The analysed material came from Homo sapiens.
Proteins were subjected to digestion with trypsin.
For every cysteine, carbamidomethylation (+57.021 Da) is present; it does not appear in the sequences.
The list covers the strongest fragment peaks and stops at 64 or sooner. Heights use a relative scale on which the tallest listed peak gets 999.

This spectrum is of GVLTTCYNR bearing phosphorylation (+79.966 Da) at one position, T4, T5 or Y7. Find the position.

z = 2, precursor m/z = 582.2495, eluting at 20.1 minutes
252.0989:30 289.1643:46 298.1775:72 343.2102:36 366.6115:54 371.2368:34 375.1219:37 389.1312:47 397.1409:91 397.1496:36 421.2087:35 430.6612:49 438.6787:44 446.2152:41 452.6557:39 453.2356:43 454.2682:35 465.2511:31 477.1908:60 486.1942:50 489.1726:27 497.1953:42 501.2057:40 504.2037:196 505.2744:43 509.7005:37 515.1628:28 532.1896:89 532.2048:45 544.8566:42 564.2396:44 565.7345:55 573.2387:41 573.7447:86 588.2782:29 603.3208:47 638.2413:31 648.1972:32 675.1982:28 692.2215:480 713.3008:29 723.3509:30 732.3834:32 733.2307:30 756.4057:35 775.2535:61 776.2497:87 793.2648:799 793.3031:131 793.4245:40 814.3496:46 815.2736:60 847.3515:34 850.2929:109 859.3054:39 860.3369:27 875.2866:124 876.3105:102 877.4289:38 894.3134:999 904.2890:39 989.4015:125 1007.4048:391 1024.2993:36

Checked against y3 at 532.1896 and y4 at 692.2215: Y7 fits, no fit for T5. A modification at Y7 accounts for y5 2+ at 397.1409, y4 at 692.2215 and y5 at 793.2648, whereas one at T4 does not. The site turns out to be Y7: GVLTTCY(+79.97)NR.

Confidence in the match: firm, 99%
Assigned peaks: y2 = 289.16, y5 2+ = 397.14, b5-H2O = 454.27, y7 2+ = 504.20, y3-NH3 = 515.16, y3 = 532.19, precursor-H2O 2+ = 573.24, precursor-NH3 2+ = 573.74, y4-NH3 = 675.20, y4 = 692.22, y5-H2O = 775.25, y5-NH3 = 776.25, y5 = 793.26, y6-H2O = 876.31, y6 = 894.31, y7-H2O = 989.40, y7 = 1007.40